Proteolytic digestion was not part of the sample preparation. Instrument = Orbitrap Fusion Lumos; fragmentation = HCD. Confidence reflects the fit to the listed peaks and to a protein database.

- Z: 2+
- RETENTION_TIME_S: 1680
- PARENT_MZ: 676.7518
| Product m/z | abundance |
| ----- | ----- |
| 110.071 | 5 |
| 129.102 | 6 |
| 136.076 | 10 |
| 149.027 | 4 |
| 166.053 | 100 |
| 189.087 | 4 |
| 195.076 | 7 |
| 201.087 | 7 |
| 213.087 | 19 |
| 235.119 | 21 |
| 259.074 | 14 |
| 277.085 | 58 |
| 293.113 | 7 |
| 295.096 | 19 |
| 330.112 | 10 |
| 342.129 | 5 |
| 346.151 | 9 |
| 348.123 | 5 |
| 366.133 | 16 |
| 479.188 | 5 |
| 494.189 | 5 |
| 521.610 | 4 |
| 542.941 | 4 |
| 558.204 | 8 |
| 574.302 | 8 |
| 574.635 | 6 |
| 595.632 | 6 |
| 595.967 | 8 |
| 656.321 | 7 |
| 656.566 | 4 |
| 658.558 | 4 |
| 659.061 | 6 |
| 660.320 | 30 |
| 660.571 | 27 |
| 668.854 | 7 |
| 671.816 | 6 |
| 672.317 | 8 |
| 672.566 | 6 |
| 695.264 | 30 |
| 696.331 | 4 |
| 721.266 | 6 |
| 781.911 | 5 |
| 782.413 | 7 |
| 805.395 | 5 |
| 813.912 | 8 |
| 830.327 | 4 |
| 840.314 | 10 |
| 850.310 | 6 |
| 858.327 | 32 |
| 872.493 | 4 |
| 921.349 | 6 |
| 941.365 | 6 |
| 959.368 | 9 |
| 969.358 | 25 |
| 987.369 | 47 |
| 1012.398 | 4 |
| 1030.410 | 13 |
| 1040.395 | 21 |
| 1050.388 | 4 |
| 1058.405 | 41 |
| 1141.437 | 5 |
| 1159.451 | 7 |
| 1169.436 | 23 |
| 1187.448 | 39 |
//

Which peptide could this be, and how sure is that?
HPEDSEYEAEM[+15.9949] - 99%

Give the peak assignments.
{"immonium H": 110.071, "immonium Y": 136.076, "y1": 166.053, "internal EA": 201.087, "b2": 235.119, "y2-H2O": 277.085, "internal EY": 293.113, "y2": 295.096, "internal PED": 342.129, "b3-H2O": 346.151, "y3-H2O": 348.123, "y3": 366.133, "b4": 479.188, "b8 2+": 494.189, "internal PEDSE": 558.204, "b6": 695.264, "internal PEDSEY": 721.266, "a7": 830.327, "b7-H2O": 840.314, "b7": 858.327, "a8": 959.368, "b8-H2O": 969.358, "b8": 987.369, "a9": 1030.410, "b9-H2O": 1040.395, "b9": 1058.405, "a10": 1159.451, "b10-H2O": 1169.436, "b10": 1187.448}

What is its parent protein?
Ubiquitin carboxyl-terminal hydrolase 16 (USP16, Q9Y5T5), residues 475 to 485.

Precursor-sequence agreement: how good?
Compared with the calculated m/z (676.7510), the error amounts to +1.2 ppm.

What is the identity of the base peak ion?
The signal at m/z 166.053 corresponds to y1, namely the last residue (M), charge 1+.